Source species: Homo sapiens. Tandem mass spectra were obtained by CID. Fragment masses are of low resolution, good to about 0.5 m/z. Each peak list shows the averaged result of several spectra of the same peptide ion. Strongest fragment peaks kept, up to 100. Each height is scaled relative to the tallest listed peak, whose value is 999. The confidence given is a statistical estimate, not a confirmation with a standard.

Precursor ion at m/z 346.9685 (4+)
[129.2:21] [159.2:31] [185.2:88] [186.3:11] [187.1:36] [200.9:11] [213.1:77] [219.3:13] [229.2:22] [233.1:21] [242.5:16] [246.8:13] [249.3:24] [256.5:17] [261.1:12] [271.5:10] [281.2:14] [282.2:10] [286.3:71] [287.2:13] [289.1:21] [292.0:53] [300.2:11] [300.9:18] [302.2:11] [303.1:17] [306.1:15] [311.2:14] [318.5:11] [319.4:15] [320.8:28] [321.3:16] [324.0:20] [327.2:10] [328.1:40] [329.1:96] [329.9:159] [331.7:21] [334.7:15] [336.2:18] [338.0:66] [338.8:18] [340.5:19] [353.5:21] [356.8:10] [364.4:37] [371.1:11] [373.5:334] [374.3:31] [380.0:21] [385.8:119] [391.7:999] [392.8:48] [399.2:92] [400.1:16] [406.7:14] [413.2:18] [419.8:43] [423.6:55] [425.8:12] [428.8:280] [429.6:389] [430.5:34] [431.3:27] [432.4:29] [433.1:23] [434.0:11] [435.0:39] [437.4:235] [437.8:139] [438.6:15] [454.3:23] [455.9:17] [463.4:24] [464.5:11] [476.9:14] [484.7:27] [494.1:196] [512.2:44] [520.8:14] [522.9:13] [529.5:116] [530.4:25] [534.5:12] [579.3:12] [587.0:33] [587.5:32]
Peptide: VLDALQAIKTKGK (secure)
Chemical formula: C62H113N17O18 | Explained intensity: 53% | Protein: Carbonic anhydrase 1 (CA1, P00915) | Position in protein: 161-173 | Stretches of unproven order: A7-K9, T10-K13
Fragment assignments:
  185.2 a2
  213.1 b2
  328.1 b3
  373.5 y7++
  391.7 y11+++
  399.2 b4
  400.1 b4 M+1
  429.6 y12+++
  433.1 y4
  437.4 y8++
  494.1 y9++ or b5-H2O
  512.2 b5
  529.5 y10++